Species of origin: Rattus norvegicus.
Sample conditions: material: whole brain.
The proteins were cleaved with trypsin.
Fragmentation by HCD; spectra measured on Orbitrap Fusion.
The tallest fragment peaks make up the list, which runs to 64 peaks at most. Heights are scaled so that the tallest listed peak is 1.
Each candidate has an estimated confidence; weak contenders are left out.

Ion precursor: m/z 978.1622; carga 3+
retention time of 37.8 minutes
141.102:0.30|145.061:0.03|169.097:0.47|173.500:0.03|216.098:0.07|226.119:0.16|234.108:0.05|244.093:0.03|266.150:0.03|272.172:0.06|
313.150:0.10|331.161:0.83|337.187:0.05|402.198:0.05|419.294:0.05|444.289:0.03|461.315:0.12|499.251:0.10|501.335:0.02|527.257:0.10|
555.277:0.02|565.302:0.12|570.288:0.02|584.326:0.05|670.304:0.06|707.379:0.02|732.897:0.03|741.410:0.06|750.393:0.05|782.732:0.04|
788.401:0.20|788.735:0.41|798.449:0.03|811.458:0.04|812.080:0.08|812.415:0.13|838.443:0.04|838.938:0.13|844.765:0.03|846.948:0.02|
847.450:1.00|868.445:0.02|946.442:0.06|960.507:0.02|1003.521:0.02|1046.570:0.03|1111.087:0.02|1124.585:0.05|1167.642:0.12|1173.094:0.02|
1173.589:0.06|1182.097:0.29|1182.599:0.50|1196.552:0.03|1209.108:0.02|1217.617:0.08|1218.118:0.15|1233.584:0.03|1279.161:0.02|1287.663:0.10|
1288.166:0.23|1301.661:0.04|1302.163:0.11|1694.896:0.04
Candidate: [+304.2071]-RPAAPSAPDSARPDPGASLEDAPAPAGS
How sure: good
Precursor error: +0.0 ppm; Order not shown by the fragments: P2-D9, S10-R12, P13-D14, P15-S18, L19-E20, A26-S28
Peak identities:
internal-PA-CO	141.10
y2-H2O	145.06
internal-PA	169.10
y3-H2O	216.10
internal-PGA	226.12
y3	234.11
internal-PAP	266.15
y4-H2O	313.15
y4	331.16
internal-PAAP	337.19
y5	402.20
b1	461.32
y6	499.25
internal-PDSAR	527.26
internal-PGASLE	555.28
y7	570.29
b9++	584.33
b12-NH3++	732.90
b12++	741.41
b14-H2O++	838.44
b14-NH3++	838.94
b14++	847.45
b18++	1003.52
b20++	1124.59
b9	1167.64
b21-H2O++	1173.09
b21-NH3++	1173.59
b21++	1182.10
b21++ 13C	1182.60
b22-NH3++	1209.11
b22++	1217.62
b22++ 13C	1218.12
b24++	1301.66